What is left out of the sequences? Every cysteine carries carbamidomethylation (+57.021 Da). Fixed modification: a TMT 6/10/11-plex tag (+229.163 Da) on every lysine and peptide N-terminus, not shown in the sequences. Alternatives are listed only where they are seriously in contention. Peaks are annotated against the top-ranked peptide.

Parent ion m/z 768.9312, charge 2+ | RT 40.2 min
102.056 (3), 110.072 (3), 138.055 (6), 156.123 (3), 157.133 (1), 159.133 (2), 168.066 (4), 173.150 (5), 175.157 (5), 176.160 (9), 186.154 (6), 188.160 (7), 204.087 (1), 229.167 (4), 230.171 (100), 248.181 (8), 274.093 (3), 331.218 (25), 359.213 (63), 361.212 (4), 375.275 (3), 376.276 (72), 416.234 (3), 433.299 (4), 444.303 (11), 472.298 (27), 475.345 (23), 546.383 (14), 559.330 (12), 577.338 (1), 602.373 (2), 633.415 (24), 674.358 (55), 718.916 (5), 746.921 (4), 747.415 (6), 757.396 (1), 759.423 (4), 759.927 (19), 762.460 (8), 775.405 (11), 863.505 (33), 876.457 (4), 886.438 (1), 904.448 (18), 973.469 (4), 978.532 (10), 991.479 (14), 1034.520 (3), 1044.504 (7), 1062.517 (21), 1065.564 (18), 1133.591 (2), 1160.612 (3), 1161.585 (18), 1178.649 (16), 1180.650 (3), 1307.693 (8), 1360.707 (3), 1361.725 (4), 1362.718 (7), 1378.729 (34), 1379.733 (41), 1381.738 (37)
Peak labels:
ion	m/z
imm(E)	102.056
intact tag	230.171
a1	331.218
b1	359.213
y1	376.276
a2	444.303
b2	472.298
y2	475.345
y3	546.383
b3	559.330
y4	633.415
b4	674.358
a5	747.415
b5-H2O	757.396
precursor-H2O 2+	759.927
y5	762.460
b5	775.405
y6	863.505
a6	876.457
b6-H2O	886.438
b6	904.448
b7-H2O	973.469
y7	978.532
b7	991.479
a8	1034.520
b8-H2O	1044.504
b8	1062.517
y8	1065.564
a9	1133.591
b9	1161.585
y9	1178.649
Potential peptides:
- ELSDTESAVK: very strong, 99%
Mods: only the fixed ones | Elemental formula: C60[13C]8H115N13[15N]2O24 | Calculated monoisotopic mass: 1535.8448 Da | Protein match: Multifunctional protein CAD (CAD, I3KFH3) | Position in protein: 1070-1079 | Measured neutral mass: 1535.848 Da | Stretches of unproven order: none

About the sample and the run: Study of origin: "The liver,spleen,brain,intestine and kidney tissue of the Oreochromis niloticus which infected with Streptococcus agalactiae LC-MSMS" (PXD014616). The sample is from Oreochromis niloticus niloticus. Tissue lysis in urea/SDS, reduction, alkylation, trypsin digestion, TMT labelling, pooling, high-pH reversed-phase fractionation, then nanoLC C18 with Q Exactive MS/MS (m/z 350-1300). Recorded for this sample: fraction: 5. The digest was prepared with trypsin. Data were collected with HCD fragmentation on Q Exactive.